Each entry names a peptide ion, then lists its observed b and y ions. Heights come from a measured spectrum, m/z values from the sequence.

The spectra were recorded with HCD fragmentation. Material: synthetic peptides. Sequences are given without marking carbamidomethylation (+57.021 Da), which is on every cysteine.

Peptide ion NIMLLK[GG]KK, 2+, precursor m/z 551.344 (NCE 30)
<pre>
mz[147.113]=6 y(1)+
mz[228.134]=43 b(2)+
mz[275.208]=4 y(2)+
mz[359.175]=18 b(3)+
mz[437.781]=29 y(6)++
mz[472.259]=8 b(4)+
mz[494.323]=14 y(7)++
mz[517.346]=14 y(3)+
mz[630.430]=28 y(4)+
mz[743.514]=36 y(5)+
mz[874.554]=100 y(6)+
</pre>

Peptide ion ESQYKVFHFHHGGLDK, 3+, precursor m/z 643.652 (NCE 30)
<pre>
mz[147.113]=69 y(1)+
mz[217.082]=11 b(2)+
mz[262.140]=37 y(2)+
mz[313.666]=17 y(6)++
mz[345.140]=23 b(3)+
mz[375.224]=3 y(3)+
mz[382.196]=34 y(7)++
mz[432.245]=6 y(4)+
mz[455.730]=37 y(8)++
mz[489.267]=63 y(5)+
mz[508.204]=6 b(4)+
mz[510.251]=17 b(8)++
mz[524.260]=43 y(9)++
mz[583.785]=6 b(9)++
mz[597.794]=51 y(10)++
mz[626.326]=97 y(6)+
mz[647.328]=80 y(11)++
mz[652.315]=11 b(10)++
mz[711.375]=77 y(12)++
mz[720.844]=20 b(11)++
mz[735.367]=14 b(6)+
mz[763.385]=57 y(7)+
mz[777.865]=6 b(13)++
mz[792.907]=100 y(13)++
mz[834.408]=20 b(14)++
mz[856.936]=17 y(14)++
mz[882.436]=6 b(7)+
mz[891.921]=54 b(15)++
mz[900.452]=14 y(15)++
mz[910.453]=31 y(8)+
mz[1019.495]=14 b(8)+
mz[1047.512]=11 y(9)+
mz[1166.563]=14 b(9)+
mz[1194.580]=11 y(10)+
</pre>

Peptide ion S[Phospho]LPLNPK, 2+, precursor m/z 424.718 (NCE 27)
<pre>
mz[147.113]=1 y(1)+
mz[244.166]=6 y(2)+
mz[281.090]=1 b(2)+
mz[284.676]=100 y(5)++
mz[358.208]=6 y(3)+
mz[471.293]=7 y(4)+
mz[568.345]=96 y(5)+
mz[681.429]=2 y(6)+
</pre>

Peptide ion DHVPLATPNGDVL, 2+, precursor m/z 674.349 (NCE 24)
<pre>
mz[132.102]=18 y(1)+
mz[231.170]=27 y(2)+
mz[253.093]=12 b(2)+
mz[352.162]=61 b(3)+
mz[473.243]=6 b(9)++
mz[559.267]=48 b(11)++
mz[562.298]=24 b(5)+
mz[608.801]=42 b(12)++
mz[614.314]=91 y(6)+
mz[633.336]=55 b(6)+
mz[715.362]=33 y(7)+
mz[734.383]=100 b(7)+
mz[786.399]=9 y(8)+
mz[945.479]=9 b(9)+
mz[996.536]=6 y(10)+
mz[1002.500]=3 b(10)+
mz[1117.527]=94 b(11)+
mz[1216.596]=12 b(12)+
</pre>

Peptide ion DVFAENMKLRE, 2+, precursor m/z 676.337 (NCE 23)
<pre>
mz[495.755]=20 y(8)++
mz[569.290]=100 y(9)++
mz[602.811]=40 b(10)++
mz[919.467]=20 y(7)+
mz[990.504]=20 y(8)+
</pre>

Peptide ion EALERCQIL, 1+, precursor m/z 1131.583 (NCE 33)
<pre>
mz[201.087]=15 b(2)+
mz[314.171]=16 b(3)+
mz[443.214]=11 b(4)+
mz[533.275]=10 y(4)+
mz[599.315]=76 b(5)+
mz[689.376]=91 y(5)+
mz[759.345]=39 b(6)+
mz[818.419]=10 y(6)+
mz[887.404]=34 b(7)+
mz[931.503]=9 y(7)+
mz[1000.488]=73 b(8)+
mz[1002.540]=100 y(8)+
</pre>

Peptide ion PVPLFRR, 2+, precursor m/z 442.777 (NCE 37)
<pre>
mz[175.119]=42 y(1)+
mz[197.128]=33 b(2)+
mz[296.190]=2 y(4)++
mz[331.220]=1 y(2)+
mz[344.716]=100 y(5)++
mz[394.250]=7 y(6)++
mz[478.288]=7 y(3)+
mz[591.373]=6 y(4)+
mz[688.425]=31 y(5)+
mz[787.494]=2 y(6)+
</pre>

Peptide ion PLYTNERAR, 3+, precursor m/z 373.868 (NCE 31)
<pre>
mz[175.119]=73 y(1)+
mz[201.632]=6 y(3)++
mz[211.144]=7 b(2)+
mz[246.156]=7 y(2)+
mz[323.175]=4 y(5)++
mz[373.699]=26 y(6)++
mz[374.207]=48 b(3)+
mz[402.257]=7 y(3)+
mz[455.230]=100 y(7)++
mz[511.773]=95 y(8)++
mz[746.390]=7 y(6)+
</pre>

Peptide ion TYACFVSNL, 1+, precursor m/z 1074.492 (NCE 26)
<pre>
mz[265.118]=6 b(2)+
mz[333.177]=13 y(3)+
mz[336.155]=19 b(3)+
mz[432.245]=11 y(4)+
mz[496.186]=49 b(4)+
mz[579.314]=11 y(5)+
mz[643.254]=84 b(5)+
mz[739.344]=33 y(6)+
mz[742.323]=100 b(6)+
mz[810.381]=15 y(7)+
mz[829.355]=28 b(7)+
mz[943.398]=12 b(8)+
</pre>